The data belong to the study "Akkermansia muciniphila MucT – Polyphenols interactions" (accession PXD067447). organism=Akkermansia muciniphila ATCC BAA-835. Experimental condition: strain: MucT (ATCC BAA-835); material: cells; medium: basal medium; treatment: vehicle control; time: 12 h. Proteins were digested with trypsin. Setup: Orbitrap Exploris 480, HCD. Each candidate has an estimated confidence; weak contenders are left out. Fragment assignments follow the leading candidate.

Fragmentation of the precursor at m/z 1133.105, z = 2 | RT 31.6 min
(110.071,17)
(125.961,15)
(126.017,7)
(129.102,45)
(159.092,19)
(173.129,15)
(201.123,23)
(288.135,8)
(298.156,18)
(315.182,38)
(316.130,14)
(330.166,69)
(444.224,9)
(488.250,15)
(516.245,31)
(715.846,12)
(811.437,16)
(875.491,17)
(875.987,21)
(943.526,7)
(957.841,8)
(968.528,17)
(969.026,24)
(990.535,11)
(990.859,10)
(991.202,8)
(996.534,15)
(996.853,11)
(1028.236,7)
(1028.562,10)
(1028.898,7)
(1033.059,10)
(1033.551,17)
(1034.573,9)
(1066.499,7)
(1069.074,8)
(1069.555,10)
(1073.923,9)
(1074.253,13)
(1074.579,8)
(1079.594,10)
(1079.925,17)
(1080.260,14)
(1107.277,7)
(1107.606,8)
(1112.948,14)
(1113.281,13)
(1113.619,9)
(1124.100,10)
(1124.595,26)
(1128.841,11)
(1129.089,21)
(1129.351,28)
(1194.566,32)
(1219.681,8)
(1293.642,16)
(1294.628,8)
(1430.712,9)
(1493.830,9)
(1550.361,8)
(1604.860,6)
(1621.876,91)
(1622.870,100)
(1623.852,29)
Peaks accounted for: y1-18 129.102 | immonium W 159.092 | a2 173.129 | b2 201.123 | b3 330.166 | int. EWK 444.224 | a4 488.250 | b4 516.245 | y14^2+ 811.437 | y15^2+ 875.491 | y15^2+ isotope 875.987 | y8 943.526 | y16^2+ 968.528 | y16^2+ isotope 969.026 | y17^2+ 1033.059 | parent-18^2+ 1124.100 | parent-17^2+ 1124.595 | y10 1219.681 | y14-17 1604.860 | y14 1621.876 | y14 isotope 1622.870
Peptide: TVEWKPTGFYLNGERVQLK
Confidence in the match: fairly high, 90%
Modifications: none; Elemental formula: C105H161N27O29; Calculated monoisotopic mass: 2264.1954 Da; Intensity explained: 51%; Bonds covered: 6 of 18; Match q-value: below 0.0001; Protein: Glycoside hydrolase family 2 sugar binding (Amuc_0290, B2UMS6); Residues: 449-467; Taxon: Akkermansia muciniphila; Residues the ladder does not order: T1-V2, P6-F9, Y10-L11, N12-K19